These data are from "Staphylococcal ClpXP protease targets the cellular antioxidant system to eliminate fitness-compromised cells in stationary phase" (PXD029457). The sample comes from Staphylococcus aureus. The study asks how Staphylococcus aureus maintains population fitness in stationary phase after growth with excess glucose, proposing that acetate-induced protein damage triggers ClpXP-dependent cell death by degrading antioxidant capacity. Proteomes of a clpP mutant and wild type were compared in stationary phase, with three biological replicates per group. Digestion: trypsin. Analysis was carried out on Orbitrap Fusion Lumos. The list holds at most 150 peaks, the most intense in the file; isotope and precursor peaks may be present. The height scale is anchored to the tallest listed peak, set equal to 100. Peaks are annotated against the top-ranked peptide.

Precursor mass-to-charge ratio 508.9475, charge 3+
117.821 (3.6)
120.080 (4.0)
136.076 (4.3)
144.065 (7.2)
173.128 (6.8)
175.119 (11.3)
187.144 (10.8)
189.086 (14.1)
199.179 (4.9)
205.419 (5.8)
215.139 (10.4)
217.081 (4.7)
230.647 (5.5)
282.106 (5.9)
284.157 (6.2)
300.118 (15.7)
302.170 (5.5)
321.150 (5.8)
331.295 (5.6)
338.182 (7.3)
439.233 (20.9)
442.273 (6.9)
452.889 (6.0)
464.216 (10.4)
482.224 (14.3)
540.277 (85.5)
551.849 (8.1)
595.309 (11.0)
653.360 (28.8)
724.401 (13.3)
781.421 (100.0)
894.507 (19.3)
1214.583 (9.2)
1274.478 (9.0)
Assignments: 175.119 = y_1 +R; 338.182 = y_2 +Y; 439.233 = y_3 +T; 540.277 = y_4 +T; 653.360 = y_5 +L; 724.401 = y_6 +A; 781.421 = y_7 +G; 894.507 = y_8 +L; 217.081 = b_2 +DT; 300.118 = b_3-18; 189.086 = a_2; 187.144 = internal TL-28; 215.139 = internal TL; 302.170 = internal TLS; 136.076 = Imm-Y
Best match: DTTLSILGALTTYR - 99%
Chemical formula: C67H113N17O23; Calculated monoisotopic mass: 1523.8195 Da; Cleavages seen: 9 of 13; Order taken from the database: D1-T2, T3-I6